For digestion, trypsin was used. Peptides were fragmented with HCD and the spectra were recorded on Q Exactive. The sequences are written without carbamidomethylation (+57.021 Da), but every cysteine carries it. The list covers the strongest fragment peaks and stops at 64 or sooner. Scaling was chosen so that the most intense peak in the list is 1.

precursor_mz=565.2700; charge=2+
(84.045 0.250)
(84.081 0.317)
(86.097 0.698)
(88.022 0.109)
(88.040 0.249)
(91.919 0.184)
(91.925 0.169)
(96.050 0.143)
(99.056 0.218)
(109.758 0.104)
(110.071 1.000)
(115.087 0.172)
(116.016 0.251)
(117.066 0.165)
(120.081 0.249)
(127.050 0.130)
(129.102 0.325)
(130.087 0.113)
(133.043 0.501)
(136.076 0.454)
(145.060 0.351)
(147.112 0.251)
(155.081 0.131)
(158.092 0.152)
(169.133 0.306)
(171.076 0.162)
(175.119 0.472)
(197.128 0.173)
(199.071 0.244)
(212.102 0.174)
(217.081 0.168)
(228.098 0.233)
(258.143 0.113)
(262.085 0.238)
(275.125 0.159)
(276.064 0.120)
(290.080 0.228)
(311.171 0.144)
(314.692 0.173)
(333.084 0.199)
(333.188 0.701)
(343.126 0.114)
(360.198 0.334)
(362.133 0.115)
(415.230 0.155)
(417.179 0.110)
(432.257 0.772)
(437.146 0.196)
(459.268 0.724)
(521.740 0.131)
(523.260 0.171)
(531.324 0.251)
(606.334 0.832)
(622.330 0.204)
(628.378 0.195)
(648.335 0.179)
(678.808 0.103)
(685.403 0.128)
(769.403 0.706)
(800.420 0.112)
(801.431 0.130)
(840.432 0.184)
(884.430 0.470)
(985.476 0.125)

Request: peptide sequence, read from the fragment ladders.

Precursor m/z 565.2700 at 2+ works out to 1128.525 Da neutral mass.

y ions: C-terminus first, starting mass water plus a proton (19.018):
y1 175.119: +156.101 = R
y3 360.198: +185.079 = a gap, perhaps A + N, or G + Q
y4 459.268: +99.070 = V
y5 606.334: +147.066 = F
y6 769.403: +163.069 = Y
y7 884.430: +115.027 = D
y8 985.476: +101.046 = T
Between the last y ion and the whole peptide (MH+): 144.06 = a gap, perhaps G + S

Combined: <gap 144.06>TDYFV<gap 185.079>R. These steps give only the mass of each gap.

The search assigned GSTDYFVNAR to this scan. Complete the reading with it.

- GS: calculated 144.053, observed 144.06
- NA: calculated 185.080, observed 185.079
Calculated mass 1128.520 Da; observed 1128.525 Da.

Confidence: very high, 99%
What each peak is: y5 (606.33), y4 (459.27), y6 (769.40), y1 (175.12), y7 (884.43), immonium Y (136.08), b2 (145.06), y3 (360.20), immonium D (88.04), immonium F (120.08), b3-H2O (228.10), a2 (117.07), y1-NH3 (158.09), b2-H2O (127.05), y8 (985.48), b4-H2O (343.13)